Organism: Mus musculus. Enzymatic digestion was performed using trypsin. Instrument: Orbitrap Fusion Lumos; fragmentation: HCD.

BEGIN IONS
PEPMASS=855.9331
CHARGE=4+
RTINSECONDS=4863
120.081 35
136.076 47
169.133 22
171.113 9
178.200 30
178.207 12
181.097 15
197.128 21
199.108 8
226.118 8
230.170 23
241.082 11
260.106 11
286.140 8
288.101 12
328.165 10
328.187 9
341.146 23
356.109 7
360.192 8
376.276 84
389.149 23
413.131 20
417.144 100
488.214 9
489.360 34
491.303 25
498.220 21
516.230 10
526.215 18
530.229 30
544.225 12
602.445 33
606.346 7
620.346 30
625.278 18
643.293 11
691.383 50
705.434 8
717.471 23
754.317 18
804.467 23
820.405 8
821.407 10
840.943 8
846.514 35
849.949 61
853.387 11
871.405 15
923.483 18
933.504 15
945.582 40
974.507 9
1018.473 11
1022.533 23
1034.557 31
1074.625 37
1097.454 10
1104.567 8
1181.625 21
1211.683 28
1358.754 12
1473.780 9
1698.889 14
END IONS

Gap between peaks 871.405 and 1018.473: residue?
The gap equals 147.068 and corresponds to phenylalanine (F), which has a residue mass of 147.068.

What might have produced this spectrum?
EEDGIVLDFPVYPTFPQDFHEVEDLIK[+229.1629] [secure]

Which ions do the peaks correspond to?
120.081 -> imm F; 136.076 -> imm Y; 169.133 -> int. PV-28; 171.113 -> int. GI; 181.097 -> int. PT-18; 197.128 -> int. PV; 199.108 -> int. PT; 226.118 -> int. PQ; 230.170 -> cleaved tag; 241.082 -> b2-18; 286.140 -> int. DGI; 328.187 -> int. VLD; 341.146 -> int. PQD; 356.109 -> b3-18; 360.192 -> int. PVY; 376.276 -> y1; 413.131 -> b4-18; 488.214 -> int. FPQD; 489.360 -> y2; 516.230 -> a5; 526.215 -> b5-18; 544.225 -> b5; 602.445 -> y3; 606.346 -> y8^2; 625.278 -> b6-18; 643.293 -> b6; 717.471 -> y4; 754.317 -> int. PQDFHE; 840.943 -> y12-18^2; 846.514 -> y5; 849.949 -> y12^2; 853.387 -> b8-18; 871.405 -> b8; 923.483 -> y13^2; 945.582 -> y6; 1018.473 -> b9; 1022.533 -> y15^2; 1074.625 -> y7; 1211.683 -> y8; 1358.754 -> y9; 1473.780 -> y10; 1698.889 -> y12